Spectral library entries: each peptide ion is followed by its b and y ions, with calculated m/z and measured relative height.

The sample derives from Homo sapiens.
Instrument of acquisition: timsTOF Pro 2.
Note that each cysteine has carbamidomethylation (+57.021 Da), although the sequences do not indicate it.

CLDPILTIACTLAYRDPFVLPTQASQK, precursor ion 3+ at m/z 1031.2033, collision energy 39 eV
```text
274.122|1000 (b2)
389.149|879 (b3)
486.202|515 (b4)
599.286|644 (b5)
712.370|492 (b6)
743.904|932 (y13^2)
759.400|523 (y7)
813.417|727 (b7)
872.484|432 (y8)
926.502|591 (b8)
968.020|538 (y17^2)
997.539|273 (b9)
1083.554|780 (y19^2)
1110.563|523 (b19^2)
1140.096|447 (y20^2)
1157.569|402 (b10)
1167.105|788 (b20^2)
1190.620|977 (y21^2)
1215.673|811 (y11)
1247.162|833 (y22^2)
1258.617|326 (b11)
1352.231|773 (y24^2)
1409.744|705 (y25^2)
```

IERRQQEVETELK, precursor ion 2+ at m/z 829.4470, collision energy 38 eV
```text
490.287|652 (y4)
683.395|1000 (b5)
811.453|261 (b6)
847.441|957 (y7)
940.496|109 (b7)
```

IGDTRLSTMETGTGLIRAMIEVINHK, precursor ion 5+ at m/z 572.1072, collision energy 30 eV
```text
284.172|274 (y2)
286.140|323 (b3)
387.187|488 (b4)
398.215|1000 (y3)
511.299|378 (y4)
543.289|207 (b5)
552.771|921 (b10^2)
603.295|604 (b11^2)
605.840|634 (y10^2)
610.367|878 (y5)
662.382|774 (y11^2)
739.410|268 (y6)
747.435|494 (y13^2)
797.958|439 (y14^2)
826.469|720 (y15^2)
844.452|463 (b8)
852.494|659 (y7)
876.993|701 (y16^2)
937.494|628 (b18^2)
941.514|835 (y17^2)
975.493|537 (b9)
1104.535|244 (b10)
```